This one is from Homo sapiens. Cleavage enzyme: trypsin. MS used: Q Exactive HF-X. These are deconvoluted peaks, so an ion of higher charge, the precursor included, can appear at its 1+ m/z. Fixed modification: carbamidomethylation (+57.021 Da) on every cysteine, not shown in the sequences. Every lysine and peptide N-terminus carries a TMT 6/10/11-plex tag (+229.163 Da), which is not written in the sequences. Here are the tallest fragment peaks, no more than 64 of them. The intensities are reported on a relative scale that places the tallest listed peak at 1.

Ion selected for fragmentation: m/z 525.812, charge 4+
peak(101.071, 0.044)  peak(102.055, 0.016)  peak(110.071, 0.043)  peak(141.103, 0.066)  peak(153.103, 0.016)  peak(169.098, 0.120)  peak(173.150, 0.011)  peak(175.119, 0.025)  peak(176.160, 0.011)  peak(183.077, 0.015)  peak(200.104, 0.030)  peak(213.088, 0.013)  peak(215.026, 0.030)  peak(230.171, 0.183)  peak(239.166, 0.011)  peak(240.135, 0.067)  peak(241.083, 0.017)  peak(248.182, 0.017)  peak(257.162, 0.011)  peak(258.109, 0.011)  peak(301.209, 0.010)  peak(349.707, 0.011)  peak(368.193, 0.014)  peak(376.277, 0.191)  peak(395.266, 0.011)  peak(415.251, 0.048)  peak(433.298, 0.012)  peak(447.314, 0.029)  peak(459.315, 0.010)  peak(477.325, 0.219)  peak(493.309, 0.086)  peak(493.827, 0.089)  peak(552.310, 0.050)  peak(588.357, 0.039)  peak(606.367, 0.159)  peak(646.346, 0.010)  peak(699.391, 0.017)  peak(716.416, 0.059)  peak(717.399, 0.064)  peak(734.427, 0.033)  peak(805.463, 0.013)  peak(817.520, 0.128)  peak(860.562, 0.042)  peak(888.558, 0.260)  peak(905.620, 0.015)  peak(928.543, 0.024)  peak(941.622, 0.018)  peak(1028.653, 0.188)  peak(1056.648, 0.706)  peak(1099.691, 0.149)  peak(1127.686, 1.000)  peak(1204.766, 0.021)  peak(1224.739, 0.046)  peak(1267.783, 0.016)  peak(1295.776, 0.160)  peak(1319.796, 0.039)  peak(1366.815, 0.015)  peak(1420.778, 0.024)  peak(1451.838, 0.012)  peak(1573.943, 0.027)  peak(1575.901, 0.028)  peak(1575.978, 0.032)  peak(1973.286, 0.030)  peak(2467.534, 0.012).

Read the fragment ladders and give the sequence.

The precursor's neutral mass is 2099.219 Da, given m/z 525.812 and charge 4+.

y series, C-terminal residue first, counted from water plus a proton (19.018):
y1 376.277: +357.259 = K(+229.16)
y2 477.325: +101.048 = T
y3 606.367: +129.042 = E
y4 734.427: +128.060 = Q
y5 805.463: +71.036 = A
Step from the final y ion to the whole peptide (MH+): 1294.76 = unidentified residues

b ladder, read from the N-terminal end, beginning with a proton (1.007):
b? 817.520: +816.513 = unidentified residues
b? 888.558: +71.038 = A
b? 1056.648: +168.090 = a mass that would fit A + P
b? 1127.686: +71.038 = A
b? 1224.739: +97.053 = P
b? 1295.776: +71.037 = A
b? 1366.815: +71.039 = A

That gives (816.513 Da)A(168.090 Da)APAAQETK; these steps do not settle the rest.

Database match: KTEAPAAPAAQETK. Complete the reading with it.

The gap of 816.513 is [TMT6plex]-K[TMT6plex]TE, calculated 816.511.
The gap of 168.090 is PA, calculated 168.090.
Total: 2099.220 Da calculated, 2099.219 Da from the precursor.

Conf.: 99%
Fragment assignments: immonium Q 101.071, immonium E 102.055, internal AP-CO 141.103, internal AP 169.098, internal AQ 200.104, intact tag 230.171, y2²⁺ 239.166, internal APA 240.135, internal QE 258.109, internal PAAQ 368.193, y1 376.277, y2-H2O 459.315, y2 477.325, b5²⁺ 493.309, y3-H2O 588.357, y3 606.367, y4-H2O 716.416, y4-NH3 717.399, y4 734.427, y5 805.463, b3 817.520, a4 860.562, b4 888.558, a6 1028.653, b6 1056.648, a7 1099.691, b7 1127.686, b8 1224.739, a9 1267.783, b9 1295.776, b10 1366.815